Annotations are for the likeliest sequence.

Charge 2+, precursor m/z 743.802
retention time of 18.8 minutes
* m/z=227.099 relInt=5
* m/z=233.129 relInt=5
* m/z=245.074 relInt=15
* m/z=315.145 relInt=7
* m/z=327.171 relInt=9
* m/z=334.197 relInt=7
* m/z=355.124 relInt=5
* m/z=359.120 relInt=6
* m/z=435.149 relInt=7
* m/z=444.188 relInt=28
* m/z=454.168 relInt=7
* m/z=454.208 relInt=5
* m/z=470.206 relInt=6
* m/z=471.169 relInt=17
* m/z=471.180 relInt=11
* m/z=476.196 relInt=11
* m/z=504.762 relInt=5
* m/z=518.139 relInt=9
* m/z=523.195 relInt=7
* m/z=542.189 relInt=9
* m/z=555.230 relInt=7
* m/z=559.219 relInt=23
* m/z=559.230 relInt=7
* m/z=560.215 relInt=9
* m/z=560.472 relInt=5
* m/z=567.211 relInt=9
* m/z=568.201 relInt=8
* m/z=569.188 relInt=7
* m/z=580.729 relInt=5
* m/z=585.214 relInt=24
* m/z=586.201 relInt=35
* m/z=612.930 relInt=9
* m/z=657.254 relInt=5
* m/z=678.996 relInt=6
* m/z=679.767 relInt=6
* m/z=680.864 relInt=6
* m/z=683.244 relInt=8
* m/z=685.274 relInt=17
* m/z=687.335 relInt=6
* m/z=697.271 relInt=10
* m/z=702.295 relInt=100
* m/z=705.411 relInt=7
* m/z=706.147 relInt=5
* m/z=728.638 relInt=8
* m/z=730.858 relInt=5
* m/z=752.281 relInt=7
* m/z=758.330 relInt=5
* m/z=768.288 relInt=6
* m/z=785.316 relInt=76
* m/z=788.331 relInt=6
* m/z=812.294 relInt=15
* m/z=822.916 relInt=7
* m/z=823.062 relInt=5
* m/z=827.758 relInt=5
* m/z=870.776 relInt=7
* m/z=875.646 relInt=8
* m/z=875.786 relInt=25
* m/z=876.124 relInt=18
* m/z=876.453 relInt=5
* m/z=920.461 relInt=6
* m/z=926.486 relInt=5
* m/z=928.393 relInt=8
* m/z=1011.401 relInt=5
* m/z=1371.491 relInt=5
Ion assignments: y4 = 476.196 | y6 = 702.295 | y8 = 928.393 | b2 = 315.145 | b3 = 444.188 | b4 = 559.219 | b6 = 785.316 | b8 = 1011.401 | y6-NH3 = 685.274 | b4-NH3 = 542.189 | b6-NH3 = 768.288 | DEN internal = 359.120 | EDPE internal = 471.169 | PEDEN internal = 585.214 | PEPEDE internal = 697.271
Match: WQEDPEPEDENV [probable]
Chemical formula: C63H87N15O27 | Share of listed intensity explained: 47% | Backbone bonds with an ion: 5 of 11 | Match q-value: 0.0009 | Protein: NADH dehydrogenase [ubiquinone] 1 beta subcomplex subunit 11, mitochondrial (Ndufb11, O09111) | Precursor neutral mass: 1485.589 Da

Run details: Species: Mus musculus. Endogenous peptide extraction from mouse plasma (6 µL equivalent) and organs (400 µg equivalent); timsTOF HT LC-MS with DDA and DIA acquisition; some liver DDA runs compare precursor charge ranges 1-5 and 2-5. Sample details: material: pancreas; extract: endogenous peptide extract. The peptides under study were measured in the absence of a protease digestion step. Recorded on timsTOF HT.